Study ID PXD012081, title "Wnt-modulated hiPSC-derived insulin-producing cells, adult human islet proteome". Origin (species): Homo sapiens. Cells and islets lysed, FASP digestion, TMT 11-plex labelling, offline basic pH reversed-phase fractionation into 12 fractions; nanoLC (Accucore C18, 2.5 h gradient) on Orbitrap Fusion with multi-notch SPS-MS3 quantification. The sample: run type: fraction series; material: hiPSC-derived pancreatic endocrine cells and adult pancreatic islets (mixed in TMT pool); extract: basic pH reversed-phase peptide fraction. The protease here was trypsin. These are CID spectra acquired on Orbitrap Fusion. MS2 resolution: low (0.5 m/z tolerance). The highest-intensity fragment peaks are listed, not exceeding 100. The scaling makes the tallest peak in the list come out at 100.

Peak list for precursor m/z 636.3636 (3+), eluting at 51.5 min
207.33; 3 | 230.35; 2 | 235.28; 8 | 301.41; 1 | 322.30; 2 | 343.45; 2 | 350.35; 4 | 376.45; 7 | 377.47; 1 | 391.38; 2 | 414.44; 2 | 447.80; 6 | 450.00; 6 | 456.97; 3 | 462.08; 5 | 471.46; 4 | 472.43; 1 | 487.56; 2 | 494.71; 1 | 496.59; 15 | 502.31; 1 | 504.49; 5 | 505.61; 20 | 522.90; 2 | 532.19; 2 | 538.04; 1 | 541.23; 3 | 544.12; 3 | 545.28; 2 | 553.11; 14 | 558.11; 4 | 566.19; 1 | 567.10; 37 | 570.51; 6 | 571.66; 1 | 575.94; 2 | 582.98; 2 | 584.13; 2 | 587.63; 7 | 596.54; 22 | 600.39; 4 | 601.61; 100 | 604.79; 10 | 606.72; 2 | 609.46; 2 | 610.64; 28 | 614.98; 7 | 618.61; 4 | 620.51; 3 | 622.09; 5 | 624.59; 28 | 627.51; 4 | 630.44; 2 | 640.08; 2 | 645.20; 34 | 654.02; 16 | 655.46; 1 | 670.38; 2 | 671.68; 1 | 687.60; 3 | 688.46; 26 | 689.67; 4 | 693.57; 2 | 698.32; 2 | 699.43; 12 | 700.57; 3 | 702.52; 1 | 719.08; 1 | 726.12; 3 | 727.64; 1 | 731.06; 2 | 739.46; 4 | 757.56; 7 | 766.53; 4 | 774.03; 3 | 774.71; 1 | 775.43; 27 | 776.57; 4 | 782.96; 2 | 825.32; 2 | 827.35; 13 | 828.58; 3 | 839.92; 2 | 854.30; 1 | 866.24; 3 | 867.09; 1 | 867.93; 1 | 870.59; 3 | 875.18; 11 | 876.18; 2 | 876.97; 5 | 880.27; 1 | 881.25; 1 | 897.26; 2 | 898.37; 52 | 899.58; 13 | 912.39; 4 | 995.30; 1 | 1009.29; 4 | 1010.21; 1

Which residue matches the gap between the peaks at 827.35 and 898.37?
That is a gap of 71.02, so it matches alanine (A) (residue mass 71.04).

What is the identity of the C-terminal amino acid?
The residue is lysine (K).

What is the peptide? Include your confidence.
{"[TMT6plex]-LQVEQAPHSSPGAK[TMT6plex]": "99%"}

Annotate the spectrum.
376.45  y1
377.47  y1 13C
456.97  y7(2+)
471.46  b2
472.43  b2 13C
496.59  y8-H2O(2+)
504.49  y3
505.61  y8(2+)
567.10  b8(2+)
570.51  b3
571.66  b3 13C
601.61  y4
604.79  y10(2+)
610.64  b9(2+)
645.20  b10-H2O(2+)
654.02  b10(2+)
688.46  y5
699.43  b4
700.57  b4 13C
731.06  b12(2+)
766.53  b13(2+)
775.43  y6
776.57  y6 13C
782.96  y13(2+)
827.35  b5
898.37  b6
912.39  y7